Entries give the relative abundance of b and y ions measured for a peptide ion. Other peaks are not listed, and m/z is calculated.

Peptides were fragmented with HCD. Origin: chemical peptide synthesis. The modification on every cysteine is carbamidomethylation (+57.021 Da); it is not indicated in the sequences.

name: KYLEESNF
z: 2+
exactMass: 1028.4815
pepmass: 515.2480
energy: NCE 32
166.086 1.00 y1
280.129 0.15 y2
292.166 0.14 b2
332.171 0.01 b5²⁺
367.161 0.04 y3
375.687 0.02 b6²⁺
405.250 0.46 b3
534.292 0.37 b4
663.335 0.38 b5
750.367 0.20 b6
864.410 0.24 b7
//

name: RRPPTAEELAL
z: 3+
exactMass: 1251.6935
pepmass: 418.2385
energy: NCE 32
132.102 0.22 y1
203.139 0.07 y2
313.210 0.01 b2
340.204 0.01 b6²⁺
404.725 0.13 b7²⁺
469.246 1.00 b8²⁺
525.788 0.43 b9²⁺
561.307 0.18 b10²⁺
937.485 0.03 b8
//

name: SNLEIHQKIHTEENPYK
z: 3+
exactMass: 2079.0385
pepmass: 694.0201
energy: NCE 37
147.113 0.22 y1
202.082 1.00 b2
310.176 0.14 y2
315.166 0.25 b3
407.229 0.35 y3
444.209 0.17 b4
509.235 0.06 y8²⁺
521.272 0.10 y4
557.293 0.04 b5
600.828 0.02 b10²⁺
629.825 0.01 y10²⁺
650.314 0.08 y5
693.854 0.04 y11²⁺
694.352 0.17 b6
715.873 0.02 b12²⁺
762.384 0.15 y12²⁺
779.357 0.07 y6
780.394 0.07 b13²⁺
818.926 0.04 y13²⁺
822.410 0.06 b7
837.416 0.13 b14²⁺
880.405 0.19 y7
883.447 0.03 y14²⁺
939.989 0.03 y15²⁺
950.505 0.04 b8
1017.464 0.20 y8
1130.548 0.08 y9
1200.648 0.01 b10
1258.643 0.08 y10
1386.701 0.03 y11
//

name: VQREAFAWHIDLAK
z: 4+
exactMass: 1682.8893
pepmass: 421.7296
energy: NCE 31
147.113 0.68 y1
192.621 0.03 b3²⁺
218.150 0.29 y2
228.134 0.08 b2
257.143 0.04 b4²⁺
280.176 0.08 y5²⁺
292.661 0.03 b5²⁺
331.234 0.32 y3
348.706 0.57 y6²⁺
384.235 0.04 b3
441.745 0.26 y7²⁺
446.261 0.36 y4
477.264 0.24 y8²⁺
486.261 0.24 y12³⁺
513.278 0.08 b4
528.948 1.00 y13³⁺
550.798 0.10 y9²⁺
559.345 0.61 y5
563.283 0.07 b9²⁺
584.315 0.19 b5
586.317 0.03 y10²⁺
677.339 0.25 b11²⁺
696.404 0.59 y6
728.888 0.03 y12²⁺
731.383 0.04 b6
733.881 0.02 b12²⁺
802.421 0.04 b7
882.483 0.10 y7
953.520 0.04 y8
988.500 0.06 b8
//

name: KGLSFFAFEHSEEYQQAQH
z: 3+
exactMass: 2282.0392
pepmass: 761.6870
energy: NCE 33
156.077 1.00 y1
186.124 0.06 b2
284.135 0.06 y2
299.208 0.07 b3
355.172 0.10 y3
386.240 0.04 b4
483.231 0.03 y4
533.308 0.04 b5
582.795 0.07 b10²⁺
611.290 0.03 y5
626.311 0.04 b11²⁺
628.768 0.03 y10²⁺
680.377 0.04 b6
690.833 0.04 b12²⁺
751.414 0.06 b7
755.354 0.14 b13²⁺
774.353 0.05 y6
802.342 0.01 y13²⁺
836.886 0.06 b14²⁺
898.482 0.04 b8
900.915 0.05 b15²⁺
903.396 0.04 y7
964.944 0.02 b16²⁺
1027.525 0.07 b9
1032.438 0.02 y8
1077.979 0.01 y18²⁺
1119.470 0.06 y9
1164.584 0.01 b10
1256.529 0.02 y10
//

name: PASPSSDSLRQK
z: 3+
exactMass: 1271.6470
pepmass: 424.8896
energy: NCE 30
147.113 0.07 y1
169.097 0.35 b2
256.129 0.18 b3
272.682 0.02 y4²⁺
275.171 0.01 y2
316.198 0.18 y5²⁺
353.182 0.01 b4
373.711 0.03 y6²⁺
417.227 0.05 y7²⁺
431.272 0.10 y3
440.214 0.04 b5
460.743 0.13 y8²⁺
509.270 1.00 y9²⁺
527.246 0.01 b6
544.357 0.08 y4
552.786 0.51 y10²⁺
588.304 0.19 y11²⁺
631.389 0.23 y5
642.273 0.03 b7
746.416 0.16 y6
833.448 0.26 y7
920.480 0.33 y8
1017.532 0.09 y9
//

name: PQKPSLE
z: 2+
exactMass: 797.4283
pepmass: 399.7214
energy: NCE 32
148.060 0.93 y1
226.119 0.73 b2
261.145 0.48 y2
354.214 0.31 b3
445.229 1.00 y4
538.298 0.15 b5
573.324 0.47 y5
701.383 0.18 y6
//

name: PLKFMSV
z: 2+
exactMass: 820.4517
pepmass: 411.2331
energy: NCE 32
118.086 0.62 y1
205.118 1.00 y2
211.144 0.32 b2
243.657 0.02 b4²⁺
309.178 0.02 b5²⁺
336.159 0.09 y3
339.239 0.28 b3
352.694 0.07 b6²⁺
483.227 0.10 y4
486.307 0.48 b4
611.322 0.64 y5
617.348 0.18 b5
704.380 0.14 b6
724.406 0.45 y6
//

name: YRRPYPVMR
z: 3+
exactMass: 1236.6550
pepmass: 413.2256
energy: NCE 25
175.119 0.39 y1
203.118 0.05 y3²⁺
238.640 0.47 b3²⁺
251.644 0.22 y4²⁺
287.166 0.02 b4²⁺
306.159 0.12 y2
320.172 0.02 b2
368.698 0.15 b5²⁺
381.702 0.05 y6²⁺
405.228 0.15 y3
417.224 0.05 b6²⁺
459.753 0.15 y7²⁺
466.759 0.31 b7²⁺
476.273 0.06 b3
502.281 1.00 y4
532.279 0.44 b8²⁺
665.344 0.04 y5
762.397 0.25 y6
//

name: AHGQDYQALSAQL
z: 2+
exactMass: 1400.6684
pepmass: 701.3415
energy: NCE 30
132.102 0.06 y1
209.103 0.13 b2
260.160 0.49 y2
266.125 0.03 b3
331.198 0.13 y3
336.640 0.04 b6²⁺
394.183 0.09 b4
400.670 0.35 b7²⁺
418.230 0.12 y4
436.188 0.54 b8²⁺
492.730 0.14 b9²⁺
509.210 0.12 b5
531.314 0.05 y5
536.246 0.20 b10²⁺
571.765 0.04 b11²⁺
672.274 0.23 b6
800.332 0.53 b7
871.369 1.00 b8
984.453 0.77 b9
1071.485 0.23 b10
1142.522 0.26 b11
1270.581 0.05 b12
//